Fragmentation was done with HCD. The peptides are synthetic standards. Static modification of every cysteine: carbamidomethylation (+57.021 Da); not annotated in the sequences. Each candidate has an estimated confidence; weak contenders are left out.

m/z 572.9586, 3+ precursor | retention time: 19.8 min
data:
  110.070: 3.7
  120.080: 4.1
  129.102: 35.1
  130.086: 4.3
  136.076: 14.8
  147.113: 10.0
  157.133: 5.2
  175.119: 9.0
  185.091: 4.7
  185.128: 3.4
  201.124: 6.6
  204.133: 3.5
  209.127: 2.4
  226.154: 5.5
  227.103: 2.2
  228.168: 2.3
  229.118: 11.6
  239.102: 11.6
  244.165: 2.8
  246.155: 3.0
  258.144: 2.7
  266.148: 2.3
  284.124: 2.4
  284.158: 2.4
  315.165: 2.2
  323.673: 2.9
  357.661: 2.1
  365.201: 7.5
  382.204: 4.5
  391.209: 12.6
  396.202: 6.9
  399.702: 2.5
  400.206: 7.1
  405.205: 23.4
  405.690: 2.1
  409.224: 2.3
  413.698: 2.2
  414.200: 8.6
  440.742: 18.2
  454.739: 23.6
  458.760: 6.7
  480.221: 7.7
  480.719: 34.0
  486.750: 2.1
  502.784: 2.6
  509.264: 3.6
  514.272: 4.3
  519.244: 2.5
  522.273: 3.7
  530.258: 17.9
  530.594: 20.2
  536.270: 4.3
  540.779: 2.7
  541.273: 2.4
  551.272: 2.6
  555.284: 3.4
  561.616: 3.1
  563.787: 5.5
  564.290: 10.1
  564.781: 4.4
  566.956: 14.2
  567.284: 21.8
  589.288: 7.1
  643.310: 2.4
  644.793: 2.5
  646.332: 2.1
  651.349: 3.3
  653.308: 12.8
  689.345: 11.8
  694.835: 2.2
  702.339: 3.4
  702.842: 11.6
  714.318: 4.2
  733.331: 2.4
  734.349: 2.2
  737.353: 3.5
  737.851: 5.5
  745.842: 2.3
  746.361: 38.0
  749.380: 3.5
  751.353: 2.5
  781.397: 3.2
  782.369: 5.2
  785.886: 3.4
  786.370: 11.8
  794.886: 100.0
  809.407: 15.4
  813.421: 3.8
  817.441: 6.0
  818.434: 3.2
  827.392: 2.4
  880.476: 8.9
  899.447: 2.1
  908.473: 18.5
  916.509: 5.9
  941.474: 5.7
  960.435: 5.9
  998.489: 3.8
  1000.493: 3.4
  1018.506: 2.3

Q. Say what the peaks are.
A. 175.119: y1, 509.264: y8(2+), 589.288: y9(2+), 653.308: y10(2+), 702.842: y11(2+), 746.361: y12(2+), 794.886: y13(2+), 530.258: y13(3+), 226.154: b2, 702.339: y5-NH3, 1000.493: y8-NH3, 644.793: y10-NH3(2+), 737.353: y12-H2O(2+), 737.851: y12-NH3(2+), 785.886: y13-H2O(2+), 786.370: y13-NH3(2+), 209.127: b2-NH3, 566.956: p-H2O(3+), 567.284: p-NH3(3+), 266.148: int PSV-H2O, 284.158: int PSV, 315.165: int SVQ, 530.594: y13(3+)+i

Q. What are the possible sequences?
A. KPSVQCANLCERVR
ID confidence: 0.99